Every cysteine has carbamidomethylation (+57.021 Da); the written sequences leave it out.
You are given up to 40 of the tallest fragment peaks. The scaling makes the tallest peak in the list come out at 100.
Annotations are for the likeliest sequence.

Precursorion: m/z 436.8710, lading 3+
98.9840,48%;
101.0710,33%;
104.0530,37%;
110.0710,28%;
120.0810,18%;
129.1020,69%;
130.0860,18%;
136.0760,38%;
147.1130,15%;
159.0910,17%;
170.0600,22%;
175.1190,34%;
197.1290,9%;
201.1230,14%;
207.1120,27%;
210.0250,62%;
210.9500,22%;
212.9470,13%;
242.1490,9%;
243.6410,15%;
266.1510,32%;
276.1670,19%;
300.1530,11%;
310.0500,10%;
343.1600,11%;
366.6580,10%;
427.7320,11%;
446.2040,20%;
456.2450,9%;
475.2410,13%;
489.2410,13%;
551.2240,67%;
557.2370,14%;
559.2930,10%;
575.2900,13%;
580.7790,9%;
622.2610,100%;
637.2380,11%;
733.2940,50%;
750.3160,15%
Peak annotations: 101.0710 [Imm-Q]; 104.0530 [Imm-M]; 175.1190 [y1]; 276.1670 [y2]; 300.1530 [int. DAL]; 366.6580 [y6-H2O²⁺]; 446.2040 [b4]; 551.2240 [y4]; 559.2930 [b5]; 580.7790 [y10-NH3²⁺]; 622.2610 [y5]; 733.2940 [y6-NH3]; 750.3160 [y6]
Proposed sequence: MKDALQADCTR
Confidence in the match: 0.99
Mods: only the fixed ones
Monoisotopic mass: 1307.5962 Da
Precursor mass error: -3.8 ppm
Precursor neutral mass: 1307.591 Da
Residues the ladder does not order: M1-A4, D8-C9

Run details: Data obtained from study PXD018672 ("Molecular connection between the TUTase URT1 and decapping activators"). Derived from Arabidopsis thaliana. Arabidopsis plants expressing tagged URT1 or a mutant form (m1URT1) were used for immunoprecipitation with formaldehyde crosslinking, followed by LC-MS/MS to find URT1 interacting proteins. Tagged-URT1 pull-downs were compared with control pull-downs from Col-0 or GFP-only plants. Anti-myc or anti-GFP magnetic bead IP from flower extracts, formaldehyde crosslinking in some; trypsin digestion; nanoLC-MS/MS on Q Exactive+ or TripleTOF 5600; spectral count quantification. Enzymatic digestion was performed using trypsin.